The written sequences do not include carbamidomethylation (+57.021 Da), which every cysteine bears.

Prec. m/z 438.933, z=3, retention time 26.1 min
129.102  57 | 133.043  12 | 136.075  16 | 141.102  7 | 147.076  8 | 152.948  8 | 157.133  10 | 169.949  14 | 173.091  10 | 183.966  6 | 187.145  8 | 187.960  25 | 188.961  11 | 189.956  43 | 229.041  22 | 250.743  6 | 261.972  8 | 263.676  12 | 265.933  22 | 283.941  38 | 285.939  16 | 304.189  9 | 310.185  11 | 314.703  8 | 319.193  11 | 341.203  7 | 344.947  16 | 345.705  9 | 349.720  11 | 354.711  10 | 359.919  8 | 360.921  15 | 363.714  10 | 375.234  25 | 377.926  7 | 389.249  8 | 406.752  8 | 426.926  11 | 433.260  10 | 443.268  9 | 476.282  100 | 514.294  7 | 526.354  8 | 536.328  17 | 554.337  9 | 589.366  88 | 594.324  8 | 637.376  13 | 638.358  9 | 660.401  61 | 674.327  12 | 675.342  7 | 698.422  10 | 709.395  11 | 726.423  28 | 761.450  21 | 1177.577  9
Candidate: KRAPTTALTLRS
Probability: 0.90
Calculated mass: 1313.7779 Da
Explained intensity: 44%
Cleavages seen: 5 of 11
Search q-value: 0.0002
Protein's organism: Homo sapiens
Measured neutral mass: 1313.777 Da
Peak annotations: {"y3": 375.23, "y4": 476.28, "y5": 589.37, "y6": 660.40, "y7": 761.45, "b5": 554.34, "b7": 726.42, "b7^2": 363.71, "b5-H2O": 536.33, "b6-H2O": 637.38, "b6-NH3": 638.36, "b6-H2O^2": 319.19, "b7-NH3": 709.40, "b7-H2O^2": 354.71, "precursor-NH3^3": 433.26, "int. TA": 173.09}

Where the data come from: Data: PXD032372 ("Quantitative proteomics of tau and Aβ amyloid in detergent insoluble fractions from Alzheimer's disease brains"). Source species: Homo sapiens. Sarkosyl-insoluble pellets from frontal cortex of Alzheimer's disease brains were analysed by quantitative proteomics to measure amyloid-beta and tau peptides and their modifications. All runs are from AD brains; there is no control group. Protease: Lys-N. Measured on Orbitrap Eclipse (HCD).